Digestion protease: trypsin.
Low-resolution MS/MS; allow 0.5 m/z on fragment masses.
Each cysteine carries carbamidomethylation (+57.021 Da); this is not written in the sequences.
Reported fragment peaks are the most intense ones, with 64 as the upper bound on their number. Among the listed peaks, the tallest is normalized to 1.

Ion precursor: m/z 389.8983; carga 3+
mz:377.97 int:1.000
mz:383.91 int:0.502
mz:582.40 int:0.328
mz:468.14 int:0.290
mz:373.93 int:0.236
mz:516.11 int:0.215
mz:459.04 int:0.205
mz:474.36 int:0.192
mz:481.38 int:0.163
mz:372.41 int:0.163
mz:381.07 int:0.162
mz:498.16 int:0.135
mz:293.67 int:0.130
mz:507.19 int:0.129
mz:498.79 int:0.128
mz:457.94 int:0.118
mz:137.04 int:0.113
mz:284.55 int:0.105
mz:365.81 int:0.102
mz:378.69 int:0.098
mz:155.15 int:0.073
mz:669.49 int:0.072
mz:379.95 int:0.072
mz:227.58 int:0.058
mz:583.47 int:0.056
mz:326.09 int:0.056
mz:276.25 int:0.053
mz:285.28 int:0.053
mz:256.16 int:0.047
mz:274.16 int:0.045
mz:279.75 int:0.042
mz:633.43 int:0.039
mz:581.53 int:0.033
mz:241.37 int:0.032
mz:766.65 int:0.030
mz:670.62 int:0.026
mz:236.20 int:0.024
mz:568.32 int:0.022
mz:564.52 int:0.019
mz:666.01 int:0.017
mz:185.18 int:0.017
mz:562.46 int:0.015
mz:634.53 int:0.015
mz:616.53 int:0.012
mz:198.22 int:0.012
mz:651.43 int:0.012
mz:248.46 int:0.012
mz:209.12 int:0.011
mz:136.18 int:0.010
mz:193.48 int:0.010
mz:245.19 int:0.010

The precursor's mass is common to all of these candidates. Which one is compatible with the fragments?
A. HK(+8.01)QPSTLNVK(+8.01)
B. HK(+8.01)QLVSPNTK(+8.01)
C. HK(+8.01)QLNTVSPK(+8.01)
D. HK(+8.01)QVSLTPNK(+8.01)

A: HK(+8.01)QPSTLNVK(+8.01).

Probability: 99%
Fragment assignments: y1 at 155.15, y4 at 481.38, y5 at 582.40, y6 at 669.49, y9^2+ at 516.11, b2 at 274.16, b5^2+ at 293.67, b8^2+ at 457.94, y2-H2O at 236.20, b2-H2O at 256.16, b5-H2O at 568.32, y5 iso1 at 583.47, y6 iso1 at 670.62